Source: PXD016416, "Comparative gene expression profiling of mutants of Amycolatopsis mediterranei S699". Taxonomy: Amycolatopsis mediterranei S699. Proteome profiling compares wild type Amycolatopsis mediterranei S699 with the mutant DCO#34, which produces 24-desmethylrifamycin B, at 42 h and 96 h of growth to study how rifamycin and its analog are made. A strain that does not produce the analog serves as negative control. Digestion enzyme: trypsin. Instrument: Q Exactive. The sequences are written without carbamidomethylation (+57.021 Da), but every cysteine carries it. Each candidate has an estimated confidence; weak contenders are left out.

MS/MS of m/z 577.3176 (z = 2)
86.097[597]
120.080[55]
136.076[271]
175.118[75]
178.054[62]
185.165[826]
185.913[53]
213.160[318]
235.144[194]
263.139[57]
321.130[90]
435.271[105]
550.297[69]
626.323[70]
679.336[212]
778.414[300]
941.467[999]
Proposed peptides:
1. VIYVEDFLR (0.99)
Elemental formula: C55H84N12O15
Calculated mass: 1152.6179 Da
Intensity explained: 94%
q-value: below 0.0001
Source protein: Methionine--tRNA ligase (metG, A0A9R0P668)
Residues: 356-364
Taxon: Amycolatopsis mediterranei
Measured neutral mass: 1152.621 Da
Annotation:
941.467 → y7
185.165 → a2
86.097 → immonium L/I
213.160 → b2
778.414 → y6
136.076 → immonium Y
679.336 → y5
235.144 → YV-CO internal
435.271 → y3
175.118 → y1
550.297 → y4
263.139 → YV internal
120.080 → immonium F